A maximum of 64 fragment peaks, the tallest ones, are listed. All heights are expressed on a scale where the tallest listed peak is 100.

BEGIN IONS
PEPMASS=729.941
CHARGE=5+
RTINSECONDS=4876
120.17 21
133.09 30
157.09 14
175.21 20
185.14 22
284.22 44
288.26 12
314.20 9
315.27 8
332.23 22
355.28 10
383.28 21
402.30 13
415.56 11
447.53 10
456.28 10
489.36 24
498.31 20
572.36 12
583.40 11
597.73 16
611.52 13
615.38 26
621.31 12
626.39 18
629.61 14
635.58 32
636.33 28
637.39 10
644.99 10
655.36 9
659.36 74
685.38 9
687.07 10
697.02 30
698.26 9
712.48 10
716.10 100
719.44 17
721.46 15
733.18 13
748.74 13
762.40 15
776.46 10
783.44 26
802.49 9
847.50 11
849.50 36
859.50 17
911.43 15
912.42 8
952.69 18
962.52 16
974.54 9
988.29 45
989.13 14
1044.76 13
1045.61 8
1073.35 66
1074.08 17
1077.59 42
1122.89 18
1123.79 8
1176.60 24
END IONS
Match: VRDEFETFFHRPQTLALGVC[Carbamidomethyl]NGC[Carbamidomethyl]QM[Oxidation]M[Oxidation]SNLR
P(correct): 0.99
Close rivals: n/a
PTMs: carbamidomethylation on C20, carbamidomethylation on C23, oxidation on M25 and oxidation on M26
Chemical formula: C154H241N47O48S4
Monoisotopic mass: 3644.6745 Da
Matched intensity: 50%
Bond coverage: 13 of 29
Observed mass: 3644.669 Da
Fragment ions:
  175.21 y1
  288.26 y2
  402.30 y3
  489.36 y4
  783.44 y6
  911.43 y7
  456.28 y7++
  776.46 b6
  733.18 b11++
  952.69 b15++
  635.58 b15+++
  988.29 b16++
  659.36 b16+++
  1044.76 b17++
  697.02 b17+++
  1073.35 b18++
  716.10 b18+++
  1122.89 b19++
  157.09 y1-H2O
  849.50 a7
  859.50 b7-H2O or b22+++
  120.17 imm(F)
  912.42 y7 13C

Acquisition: Experimental condition: organism: Salmonella enterica serovar Typhimurium; material: cells; medium: M9CA medium with glucose. The protein sample was treated with trypsin for digestion. Tandem mass spectra were obtained on Orbitrap Fusion Lumos. Low-resolution MS/MS; allow 0.5 m/z on fragment masses.